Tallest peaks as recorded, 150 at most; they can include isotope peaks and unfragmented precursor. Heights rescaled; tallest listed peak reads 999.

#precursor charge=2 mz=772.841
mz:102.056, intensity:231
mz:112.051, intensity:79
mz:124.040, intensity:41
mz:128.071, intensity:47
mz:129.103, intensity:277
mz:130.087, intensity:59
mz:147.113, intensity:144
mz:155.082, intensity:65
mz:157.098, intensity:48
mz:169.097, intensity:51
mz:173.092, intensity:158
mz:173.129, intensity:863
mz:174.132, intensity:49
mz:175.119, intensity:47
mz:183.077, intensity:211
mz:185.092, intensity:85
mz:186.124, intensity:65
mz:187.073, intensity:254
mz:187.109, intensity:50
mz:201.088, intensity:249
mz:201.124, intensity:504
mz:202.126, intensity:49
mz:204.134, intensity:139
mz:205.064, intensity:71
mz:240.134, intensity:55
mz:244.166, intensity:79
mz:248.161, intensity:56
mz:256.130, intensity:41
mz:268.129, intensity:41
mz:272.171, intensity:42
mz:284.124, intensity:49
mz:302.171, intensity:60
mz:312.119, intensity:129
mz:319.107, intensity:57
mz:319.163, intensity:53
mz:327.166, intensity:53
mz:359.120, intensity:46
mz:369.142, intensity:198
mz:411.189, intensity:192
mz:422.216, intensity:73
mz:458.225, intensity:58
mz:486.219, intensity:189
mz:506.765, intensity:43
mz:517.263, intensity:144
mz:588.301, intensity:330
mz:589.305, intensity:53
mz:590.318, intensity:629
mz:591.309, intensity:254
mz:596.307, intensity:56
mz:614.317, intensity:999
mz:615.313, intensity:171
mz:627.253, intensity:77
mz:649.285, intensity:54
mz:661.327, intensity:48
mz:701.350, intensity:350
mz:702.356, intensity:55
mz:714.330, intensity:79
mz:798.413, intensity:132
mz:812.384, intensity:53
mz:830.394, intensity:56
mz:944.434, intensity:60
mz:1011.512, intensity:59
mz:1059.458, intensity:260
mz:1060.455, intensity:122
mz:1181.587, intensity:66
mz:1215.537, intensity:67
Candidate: EAEGVDNESPPTDGK 0.99
Cleavages seen: 11 of 14; Protein: U5 small nuclear ribonucleoprotein TSSC4 (Dmel\CG6674, Q9VT74); Protein positions: 140-154
Peak identities: y1 147.113; y2 204.134; y3 319.163; y5 517.263; y6 614.317; y7 701.350; y8 830.394; y9 944.434; y10 1059.458; y12 1215.537; b2 201.088; b5 486.219; y1-H2O 129.103; y1-NH3 130.087; y2-H2O 186.124; y2-NH3 187.109; y6-H2O 596.307; y8-H2O 812.384; b2-H2O 183.077; b3-H2O 312.119; b4-H2O 369.142; a1 102.056; a2 173.092; a5 458.225; int GV 157.098; int SP 185.092; int EG 187.073; int DNE 359.120; int ESPP 411.189; y7 iso1 702.356; y10 iso1 1060.455

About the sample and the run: This one is from Drosophila melanogaster. Proteins were cut into peptides with trypsin. MS/MS on Q Exactive, fragmentation by HCD.